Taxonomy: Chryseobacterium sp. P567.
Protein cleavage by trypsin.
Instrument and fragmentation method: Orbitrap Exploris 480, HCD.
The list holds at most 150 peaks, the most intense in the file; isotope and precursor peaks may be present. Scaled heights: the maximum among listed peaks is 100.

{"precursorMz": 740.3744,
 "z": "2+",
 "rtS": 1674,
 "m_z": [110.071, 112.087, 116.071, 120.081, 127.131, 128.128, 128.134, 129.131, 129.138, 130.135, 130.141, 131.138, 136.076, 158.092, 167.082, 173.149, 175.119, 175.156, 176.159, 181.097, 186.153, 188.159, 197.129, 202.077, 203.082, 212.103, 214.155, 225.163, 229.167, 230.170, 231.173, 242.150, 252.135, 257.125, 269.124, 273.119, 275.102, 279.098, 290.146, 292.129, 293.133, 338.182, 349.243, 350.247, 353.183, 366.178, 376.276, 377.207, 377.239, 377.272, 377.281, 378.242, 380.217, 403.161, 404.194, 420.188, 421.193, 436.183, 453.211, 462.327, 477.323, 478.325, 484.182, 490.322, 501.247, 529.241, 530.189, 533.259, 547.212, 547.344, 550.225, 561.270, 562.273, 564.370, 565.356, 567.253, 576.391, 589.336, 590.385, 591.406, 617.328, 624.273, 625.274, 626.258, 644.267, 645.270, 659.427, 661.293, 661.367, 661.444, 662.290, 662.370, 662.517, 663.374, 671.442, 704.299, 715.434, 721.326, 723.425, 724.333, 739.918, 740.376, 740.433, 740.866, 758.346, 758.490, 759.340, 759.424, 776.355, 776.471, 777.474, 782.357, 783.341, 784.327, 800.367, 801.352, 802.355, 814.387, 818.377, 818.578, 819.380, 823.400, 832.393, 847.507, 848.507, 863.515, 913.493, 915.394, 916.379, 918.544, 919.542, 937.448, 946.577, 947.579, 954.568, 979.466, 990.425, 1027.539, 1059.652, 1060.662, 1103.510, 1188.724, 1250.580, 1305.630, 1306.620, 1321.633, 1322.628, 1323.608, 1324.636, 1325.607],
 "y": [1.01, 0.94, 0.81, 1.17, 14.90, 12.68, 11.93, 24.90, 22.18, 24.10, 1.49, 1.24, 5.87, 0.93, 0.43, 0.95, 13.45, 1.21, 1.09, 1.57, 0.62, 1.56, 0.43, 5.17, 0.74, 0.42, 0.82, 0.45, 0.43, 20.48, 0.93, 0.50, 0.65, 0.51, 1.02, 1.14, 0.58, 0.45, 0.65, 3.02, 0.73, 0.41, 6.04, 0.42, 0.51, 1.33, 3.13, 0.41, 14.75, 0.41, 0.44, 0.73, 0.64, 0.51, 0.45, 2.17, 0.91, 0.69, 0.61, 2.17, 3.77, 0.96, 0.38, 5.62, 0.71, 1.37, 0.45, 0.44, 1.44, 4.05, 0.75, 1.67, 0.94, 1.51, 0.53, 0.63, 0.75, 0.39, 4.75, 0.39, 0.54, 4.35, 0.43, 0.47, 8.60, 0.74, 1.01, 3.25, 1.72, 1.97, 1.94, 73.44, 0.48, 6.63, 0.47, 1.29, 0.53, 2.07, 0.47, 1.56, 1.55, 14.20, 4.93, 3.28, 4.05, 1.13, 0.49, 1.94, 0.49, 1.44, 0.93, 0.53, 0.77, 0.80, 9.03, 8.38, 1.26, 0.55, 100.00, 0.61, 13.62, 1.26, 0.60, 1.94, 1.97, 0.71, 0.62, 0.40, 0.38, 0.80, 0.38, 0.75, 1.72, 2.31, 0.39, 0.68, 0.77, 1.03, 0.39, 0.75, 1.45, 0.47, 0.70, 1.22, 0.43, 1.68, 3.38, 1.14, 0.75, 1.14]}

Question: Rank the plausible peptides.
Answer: (+229.16)-FIGDPPGNYDR
Estimated confidence: high, 99%
Other candidates: none

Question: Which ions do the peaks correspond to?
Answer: y7 = 818.377, b4 = 662.370, reporter = 129.131, reporter = 130.135, reporter = 129.138, tag ion = 230.170, reporter = 127.131, b1 = 377.239, prec++ = 740.376, y7 iso1 = 819.380, y1 = 175.119, reporter = 128.128, reporter = 128.134, y7-H2O = 800.367, int PPGNYD = 644.267, y7-NH3 = 801.352, b4 iso1 = 663.374, a1 = 349.243, immonium Y = 136.076, b2 = 490.322, y5 = 624.273, b3 = 547.344, a2 = 462.327, y6 = 721.326, b5 = 759.424, reporter = 130.141, y10 = 1103.510, int PGNYD = 547.212, int PPGNY = 529.241, int PPGN = 366.178, y6-NH3 = 704.299, y7-NH3 iso1 = 802.355, reporter = 131.138, b10 = 1305.630, immonium F = 120.081, y2-NH3 = 273.119, b8 = 1027.539, int PGN = 269.124, immonium R-NH3 = 112.087, tag ion iso1 = 231.173, y1-NH3 = 158.092, y9 = 990.425, y4-NH3 = 550.225, int PPGNYD iso1 = 645.270, b1 iso1 = 378.242, y3-NH3 = 436.183, y2 = 290.146, int PPG = 252.135, y4 = 567.253, b7 = 913.493, y3 = 453.211, int YD = 279.098, y5 iso1 = 625.274, a1 iso1 = 350.247, y8-H2O = 915.394, y8-NH3 = 916.379

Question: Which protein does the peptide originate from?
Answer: Dyp-type peroxidase (EU348_13555, A0A411DP59, Chryseobacterium indologenes), residues 276 to 286 (other genes whose proteins hold it: 1).

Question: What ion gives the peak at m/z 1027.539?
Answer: That peak, m/z 1027.539, is b8: the first 8 residues (FIGDPPGN), charge 1+.

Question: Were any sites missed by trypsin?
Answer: None.